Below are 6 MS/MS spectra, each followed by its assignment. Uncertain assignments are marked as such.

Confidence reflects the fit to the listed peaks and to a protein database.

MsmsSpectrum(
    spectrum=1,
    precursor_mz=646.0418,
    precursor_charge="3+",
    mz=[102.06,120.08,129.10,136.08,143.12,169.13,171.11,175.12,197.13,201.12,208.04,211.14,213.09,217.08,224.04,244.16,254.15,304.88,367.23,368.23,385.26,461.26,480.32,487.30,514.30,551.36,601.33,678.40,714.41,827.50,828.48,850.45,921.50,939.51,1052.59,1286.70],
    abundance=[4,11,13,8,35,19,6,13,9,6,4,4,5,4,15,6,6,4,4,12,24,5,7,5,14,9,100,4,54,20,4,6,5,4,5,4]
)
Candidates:
1. GIPVGLLASETALISEPLR [0.99]
Monoisotopic mass: 1935.1041 Da; Precursor mass error: -0.3 ppm; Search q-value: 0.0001; Residues the ladder does not order: G1-I2, P3-V4, G5-L7, A8-A12, P17-L18
Assigned peaks:
102.06: immonium E
143.12: a2
169.13: PV-CO internal
171.11: b2
175.12: y1
197.13: PV internal
201.12: IS internal
211.14: IP internal
217.08: SE internal
254.15: PVG internal
367.23: b4
368.23: y3-NH3
385.26: y3
480.32: PVGLL internal
514.30: y4
601.33: y5
714.41: y6
827.50: y7
1286.70: y12

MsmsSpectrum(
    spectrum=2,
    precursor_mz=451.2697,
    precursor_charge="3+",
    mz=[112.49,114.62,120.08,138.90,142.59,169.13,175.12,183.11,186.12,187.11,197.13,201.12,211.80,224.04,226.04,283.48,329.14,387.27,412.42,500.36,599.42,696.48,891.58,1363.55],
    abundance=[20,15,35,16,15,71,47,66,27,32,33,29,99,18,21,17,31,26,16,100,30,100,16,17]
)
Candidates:
1. EVDVNVPVIIVR [0.90]
Monoisotopic mass: 1350.7871 Da; Precursor mass error: +0.1 ppm; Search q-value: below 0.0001; Residues the ladder does not order: E1-V6, I10-V11
Assigned peaks:
175.12: y1
201.12: a2
329.14: DVN internal
387.27: y3
500.36: y4
599.42: y5
696.48: y6

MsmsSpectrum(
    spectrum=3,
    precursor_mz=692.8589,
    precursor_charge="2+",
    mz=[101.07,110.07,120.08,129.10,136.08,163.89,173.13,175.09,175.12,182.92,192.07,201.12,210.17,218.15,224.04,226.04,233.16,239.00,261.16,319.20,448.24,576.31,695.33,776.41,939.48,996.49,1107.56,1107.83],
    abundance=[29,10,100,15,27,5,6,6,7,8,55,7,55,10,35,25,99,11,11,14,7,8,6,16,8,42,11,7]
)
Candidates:
1. FIQGYSIQETAK [0.99]
Monoisotopic mass: 1383.7034 Da; Precursor mass error: -0.1 ppm; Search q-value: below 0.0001; Residues the ladder does not order: F1-I2, S6-I7, A11-K12
Assigned peaks:
101.07: immonium Q
120.08: immonium F
129.10: y1-H2O
136.08: immonium Y
201.12: y2-NH3
218.15: y2
233.16: a2
261.16: b2
319.20: y3
448.24: y4
576.31: y5
776.41: y7
939.48: y8
996.49: y9

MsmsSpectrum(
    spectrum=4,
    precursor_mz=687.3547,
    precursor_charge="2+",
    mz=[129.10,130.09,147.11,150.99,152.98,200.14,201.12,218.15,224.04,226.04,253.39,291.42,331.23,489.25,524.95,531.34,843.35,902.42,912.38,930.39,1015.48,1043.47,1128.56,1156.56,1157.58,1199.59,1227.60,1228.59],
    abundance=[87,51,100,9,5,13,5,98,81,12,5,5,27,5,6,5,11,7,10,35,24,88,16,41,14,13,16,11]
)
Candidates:
1. DAQRENESLLAK [0.90]
Monoisotopic mass: 1372.6947 Da; Precursor mass error: +0.1 ppm; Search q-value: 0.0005; Residues the ladder does not order: D1-E7
Assigned peaks:
129.10: y1-H2O
130.09: y1-NH3
147.11: y1
200.14: y2-H2O
201.12: y2-NH3
218.15: y2
331.23: y3
531.34: y5
843.35: b7
912.38: b8-H2O
930.39: b8
1015.48: a9
1043.47: b9
1128.56: a10
1156.56: b10
1227.60: b11

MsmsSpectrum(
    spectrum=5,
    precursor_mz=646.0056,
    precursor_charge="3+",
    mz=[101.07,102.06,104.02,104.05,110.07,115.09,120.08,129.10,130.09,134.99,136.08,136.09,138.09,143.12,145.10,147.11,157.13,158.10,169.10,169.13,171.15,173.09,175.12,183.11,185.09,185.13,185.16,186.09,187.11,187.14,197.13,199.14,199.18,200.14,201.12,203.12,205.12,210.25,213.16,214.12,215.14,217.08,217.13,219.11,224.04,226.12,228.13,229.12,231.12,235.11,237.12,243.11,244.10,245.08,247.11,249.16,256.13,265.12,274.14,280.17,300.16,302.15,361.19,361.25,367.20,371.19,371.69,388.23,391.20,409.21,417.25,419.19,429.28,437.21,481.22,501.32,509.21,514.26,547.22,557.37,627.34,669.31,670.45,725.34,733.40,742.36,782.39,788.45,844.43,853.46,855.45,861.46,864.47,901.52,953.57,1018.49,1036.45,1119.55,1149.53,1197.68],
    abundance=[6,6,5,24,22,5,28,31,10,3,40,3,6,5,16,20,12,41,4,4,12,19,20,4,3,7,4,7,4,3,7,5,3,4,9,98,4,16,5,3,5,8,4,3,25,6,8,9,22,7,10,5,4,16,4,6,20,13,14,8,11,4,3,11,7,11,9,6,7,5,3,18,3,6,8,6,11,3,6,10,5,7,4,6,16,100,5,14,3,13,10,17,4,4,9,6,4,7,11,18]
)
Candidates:
1. MVAANDHPFPADLPVTLK [0.90]
Monoisotopic mass: 1934.9924 Da; Precursor mass error: +1.3 ppm; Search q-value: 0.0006; Residues the ladder does not order: M1-V2, A4-H7, P8-F9, P10-D12, P14-V15, T16-L17
Assigned peaks:
104.05: immonium M
110.07: immonium H
120.08: immonium F
129.10: y1-H2O
130.09: y1-NH3
147.11: y1
203.12: a2
231.12: b2
300.16: ADL internal
302.15: b3
361.25: y3
557.37: y5
670.45: y6
844.43: y16-H2O 2+
853.46: y16 2+
953.57: y9
1197.68: y11

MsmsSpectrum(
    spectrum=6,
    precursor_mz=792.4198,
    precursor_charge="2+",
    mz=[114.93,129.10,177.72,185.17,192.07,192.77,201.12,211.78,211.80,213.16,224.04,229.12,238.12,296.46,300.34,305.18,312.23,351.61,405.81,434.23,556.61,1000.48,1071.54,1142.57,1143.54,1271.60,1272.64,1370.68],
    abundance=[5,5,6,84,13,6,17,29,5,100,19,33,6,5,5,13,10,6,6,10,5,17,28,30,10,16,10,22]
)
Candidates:
1. LVVGSRHAVENM(+15.99)QK [0.60]
Assigned peaks:
129.10: y1-H2O
185.17: a2
213.16: b2
312.23: b3
1272.64: y11

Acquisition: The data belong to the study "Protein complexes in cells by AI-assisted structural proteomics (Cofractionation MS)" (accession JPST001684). The material is from Bacillus subtilis subsp. subtilis str. 168. The study maps protein–protein interactions in Bacillus subtilis by combining in-cell crosslinking MS, co-fractionation MS and AlphaFold-Multimer structure prediction. In this co-fractionation dataset, lysates of cells crosslinked in vivo with DSSO and of untreated cells (three replicates each) were separated by size exclusion chromatography and fractions analysed by label-free LC-MS/MS to compare co-elution profiles. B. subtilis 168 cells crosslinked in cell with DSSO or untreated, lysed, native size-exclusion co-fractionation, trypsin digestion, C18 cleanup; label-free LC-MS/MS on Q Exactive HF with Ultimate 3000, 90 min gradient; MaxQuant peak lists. Proteins were digested with trypsin.